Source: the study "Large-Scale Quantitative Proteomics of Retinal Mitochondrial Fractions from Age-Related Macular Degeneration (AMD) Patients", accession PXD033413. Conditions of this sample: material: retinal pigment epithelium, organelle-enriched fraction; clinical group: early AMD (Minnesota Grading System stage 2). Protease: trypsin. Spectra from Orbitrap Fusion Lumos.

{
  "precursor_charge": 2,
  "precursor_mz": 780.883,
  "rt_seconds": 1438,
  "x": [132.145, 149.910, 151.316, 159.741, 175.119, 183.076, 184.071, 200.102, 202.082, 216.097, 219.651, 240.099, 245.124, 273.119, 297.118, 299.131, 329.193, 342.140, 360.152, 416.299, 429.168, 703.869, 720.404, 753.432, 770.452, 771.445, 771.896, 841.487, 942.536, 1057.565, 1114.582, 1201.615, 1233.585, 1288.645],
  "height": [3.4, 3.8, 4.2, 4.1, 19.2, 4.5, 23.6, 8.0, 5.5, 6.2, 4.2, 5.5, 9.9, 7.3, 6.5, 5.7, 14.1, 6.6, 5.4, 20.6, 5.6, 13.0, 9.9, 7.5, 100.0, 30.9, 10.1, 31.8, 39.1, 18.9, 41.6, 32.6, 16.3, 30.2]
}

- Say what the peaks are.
  175.119: y1 | 184.071: b3-18 | 202.082: b3 | 216.097: int. SGA | 245.124: a4 | 273.119: b4 | 342.140: b5-18 | 360.152: b5 | 416.299: y3 | 429.168: b6-18 | 753.432: y7-17 | 770.452: y7 | 841.487: y8 | 942.536: y9 | 1057.565: y10 | 1114.582: y11 | 1201.615: y12 | 1288.645: y13

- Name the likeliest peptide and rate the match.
  1. GSGASSGDTAPAADKLR - high

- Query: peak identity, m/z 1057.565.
  The peak at m/z 1057.565 is the ion y10, which here means the last 10 residues (DTAPAADKLR), charge 1+.

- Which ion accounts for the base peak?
  m/z: 770.452 | Ion: y7 | Description: the last 7 residues (PAADKLR), charge 1+

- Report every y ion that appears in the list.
  y1, y3, y7, y8, y9, y10, y11, y12 and y13.

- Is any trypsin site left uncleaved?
  missed=1; after K15.